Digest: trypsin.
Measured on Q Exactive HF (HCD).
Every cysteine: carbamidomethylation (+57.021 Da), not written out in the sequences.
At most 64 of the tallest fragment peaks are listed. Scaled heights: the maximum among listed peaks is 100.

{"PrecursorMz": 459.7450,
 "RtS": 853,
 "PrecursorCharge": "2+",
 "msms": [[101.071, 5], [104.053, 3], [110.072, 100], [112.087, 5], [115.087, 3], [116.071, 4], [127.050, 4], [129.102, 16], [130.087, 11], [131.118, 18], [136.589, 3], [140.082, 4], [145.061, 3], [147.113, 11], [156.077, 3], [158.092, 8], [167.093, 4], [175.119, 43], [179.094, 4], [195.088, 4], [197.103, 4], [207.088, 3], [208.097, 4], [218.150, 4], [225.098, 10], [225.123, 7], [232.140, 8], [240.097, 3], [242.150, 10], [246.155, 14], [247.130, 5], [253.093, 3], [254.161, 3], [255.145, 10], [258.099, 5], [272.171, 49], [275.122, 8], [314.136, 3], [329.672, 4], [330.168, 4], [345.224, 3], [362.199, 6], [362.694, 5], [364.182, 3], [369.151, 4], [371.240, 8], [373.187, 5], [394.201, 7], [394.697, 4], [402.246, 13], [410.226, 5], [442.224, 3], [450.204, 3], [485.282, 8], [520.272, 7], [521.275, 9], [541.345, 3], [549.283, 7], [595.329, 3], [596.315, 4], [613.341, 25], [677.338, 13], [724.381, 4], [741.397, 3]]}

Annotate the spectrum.
101.071 -> imm(Q) | 104.053 -> imm(M) | 112.087 -> imm(R-NH3) | 158.092 -> y1-NH3 | 175.119 -> y1 | 225.123 -> b2-NH3 | 242.150 -> b2 | 246.155 -> y2 | 345.224 -> y3 | 402.246 -> y4 | 485.282 -> y5-CH4SO | 549.283 -> y5 | 613.341 -> y6-CH4SO | 677.338 -> y6 | 741.397 -> y7-CH4SO

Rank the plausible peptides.
LQQM(+15.99)GVAR - 99%

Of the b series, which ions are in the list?
b2.

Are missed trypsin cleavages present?
None present.